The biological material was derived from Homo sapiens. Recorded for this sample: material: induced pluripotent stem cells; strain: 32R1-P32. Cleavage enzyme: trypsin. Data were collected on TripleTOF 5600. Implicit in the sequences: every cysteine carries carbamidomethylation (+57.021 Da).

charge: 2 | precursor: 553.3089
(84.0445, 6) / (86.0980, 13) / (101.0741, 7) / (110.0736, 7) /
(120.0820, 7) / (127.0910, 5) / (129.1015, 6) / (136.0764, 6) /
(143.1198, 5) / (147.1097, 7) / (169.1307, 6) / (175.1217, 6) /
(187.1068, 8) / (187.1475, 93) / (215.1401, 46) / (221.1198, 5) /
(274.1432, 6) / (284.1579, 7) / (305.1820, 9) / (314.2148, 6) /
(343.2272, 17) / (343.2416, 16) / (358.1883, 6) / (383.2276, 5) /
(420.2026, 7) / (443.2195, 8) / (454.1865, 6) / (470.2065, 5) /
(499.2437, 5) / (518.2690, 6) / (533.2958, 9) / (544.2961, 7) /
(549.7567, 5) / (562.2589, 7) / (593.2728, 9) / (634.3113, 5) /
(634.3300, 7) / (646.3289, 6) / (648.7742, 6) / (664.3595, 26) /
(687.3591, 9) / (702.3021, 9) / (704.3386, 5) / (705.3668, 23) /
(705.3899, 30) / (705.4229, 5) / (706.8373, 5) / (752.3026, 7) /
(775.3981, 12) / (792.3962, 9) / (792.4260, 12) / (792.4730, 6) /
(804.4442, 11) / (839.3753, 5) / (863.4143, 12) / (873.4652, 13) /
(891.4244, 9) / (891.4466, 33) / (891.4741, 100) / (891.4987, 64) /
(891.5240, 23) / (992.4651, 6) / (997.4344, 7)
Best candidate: TISVATLDGTK
P(correct): 0.99
Mods: none
Chemical formula: C47H84N12O18
Explained intensity: 44%
Cleavages seen: 7 of 10
From protein: Very low-density lipoprotein receptor (VLDLR, P98155)
Residues: 536-546
Organism: Homo sapiens
Measured neutral mass: 1104.603 Da
Order taken from the database: T1-I2, G9-K11
Interpreted peaks: imm. L/I at 86.0980 | y1-H2O+ at 129.1015 | internal SV at 187.1068 | a2+ at 187.1475 | b2+ at 215.1401 | b3-H2O+ at 284.1579 | y3+ at 305.1820 | b4-H2O+ at 383.2276 | y4+ at 420.2026 | y5+ at 533.2958 | prec-H2O++ at 544.2961 | y6+ at 634.3300 | y7-H2O+ at 687.3591 | y7+ at 705.3668 | y8+ at 804.4442 | y9-H2O+ at 873.4652 | y9+ at 891.4741